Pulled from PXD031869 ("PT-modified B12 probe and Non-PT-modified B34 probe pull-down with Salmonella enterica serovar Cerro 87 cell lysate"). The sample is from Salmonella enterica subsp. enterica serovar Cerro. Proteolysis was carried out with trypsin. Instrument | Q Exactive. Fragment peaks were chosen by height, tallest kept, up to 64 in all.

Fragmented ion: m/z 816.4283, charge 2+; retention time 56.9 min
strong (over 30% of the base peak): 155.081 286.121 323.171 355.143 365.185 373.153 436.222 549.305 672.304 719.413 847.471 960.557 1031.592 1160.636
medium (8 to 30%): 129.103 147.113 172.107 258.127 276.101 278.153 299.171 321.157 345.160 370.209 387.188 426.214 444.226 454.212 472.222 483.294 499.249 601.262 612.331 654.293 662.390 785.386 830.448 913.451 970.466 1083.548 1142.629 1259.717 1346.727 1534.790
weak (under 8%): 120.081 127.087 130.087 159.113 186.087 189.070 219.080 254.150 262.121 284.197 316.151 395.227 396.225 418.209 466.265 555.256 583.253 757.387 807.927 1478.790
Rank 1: PGMSVEAIQGIIASMK (0.99)
Elemental formula: C70H122N18O22S2 | Calculated monoisotopic mass: 1630.8422 Da | Error: -0.1 ppm | Cleavages seen: 15 of 15 | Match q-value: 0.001 | Observed mass: 1630.842 Da | Order not fixed by the main ion series: none
Ions assigned:
mz,ion
147.113,y1
278.153,y2
365.185,y3
436.222,y4
549.305,y5
662.390,y6
719.413,y7
847.471,y8
960.557,y9
1031.592,y10
1160.636,y11
1346.727,y13
1534.790,y15
155.081,b2
286.121,b3
373.153,b4
472.222,b5
601.262,b6
672.304,b7
785.386,b8
913.451,b9
970.466,b10
1083.548,b11
129.103,y1-H2O
130.087,y1-NH3
418.209,y4-H2O
830.448,y8-NH3
1142.629,y11-H2O
355.143,b4-H2O
454.212,b5-H2O
583.253,b6-H2O
654.293,b7-H2O
127.087,a2
258.127,a3
345.160,a4
444.226,a5
757.387,a8
186.087,int. QG
189.070,int. GM
219.080,int. MS
276.101,int. GMS
284.197,int. GII
299.171,int. IQG
316.151,int. SVE
370.209,int. AIQG
387.188,int. SVEA